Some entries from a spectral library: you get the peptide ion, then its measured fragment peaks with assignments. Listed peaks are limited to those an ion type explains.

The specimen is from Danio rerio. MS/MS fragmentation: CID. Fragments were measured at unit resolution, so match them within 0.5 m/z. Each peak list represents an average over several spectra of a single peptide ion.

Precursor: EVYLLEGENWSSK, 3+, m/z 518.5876
234.00 = 7 <y(2)>, 311.20 = 14 <y(5)++>, 321.00 = 13 <y(3)>, 404.00 = 20 <y(7)++>, 459.60 = 9 <y(8)-H2O++>, 468.80 = 23 <y(8)++>, 487.20 = 16 <b(4)-H2O>, 507.20 = 21 <y(4)>,
512.60 = 100 <precursor-H2O+++>, 525.20 = 36 <y(9)++>, 600.20 = 19 <b(5)-H2O>, 604.20 = 6 <y(5)-NH3>, 617.40 = 7 <b(10)++>, 621.20 = 17 <y(5)>, 663.20 = 16 <y(11)++>, 747.40 = 10 <b(6)>,
807.20 = 13 <y(7)>, 1029.40 = 5 <b(9)-H2O>
Confidence in the match: 99%

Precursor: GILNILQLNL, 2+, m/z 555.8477
246.00 = 20 <y(2)>, 359.00 = 41 <y(3)>, 398.20 = 16 <b(4)>, 487.20 = 100 <y(4)>, 494.20 = 25 <b(5)-NH3>, 511.20 = 84 <b(5)>, 546.60 = 27 <precursor-H2O++>, 600.40 = 97 <y(5)>,
624.40 = 62 <b(6)>, 713.20 = 28 <y(6)>, 752.20 = 41 <b(7)>, 753.20 = 16 <b(7) M+1>, 827.40 = 19 <y(7)>, 865.60 = 31 <b(8)>, 866.60 = 21 <b(8) M+1>, 979.60 = 14 <b(9)>
Confidence in the match: 99%

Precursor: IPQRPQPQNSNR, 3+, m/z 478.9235
358.20 = 14 <y(6)++ or y(3)-H2O>, 435.60 = 12 <y(11)-H2O+++ or y(11)-NH3+++>, 441.20 = 100 <y(11)+++>, 470.80 = 6 <y(8)++>, 473.60 = 12 <b(8)++>, 490.20 = 5 <y(4)>, 548.80 = 9 <y(9)++>, 612.80 = 24 <y(10)++>,
661.40 = 57 <y(11)++>, 715.40 = 4 <y(6)>, 720.60 = 2 <b(6)>
Confidence in the match: 99%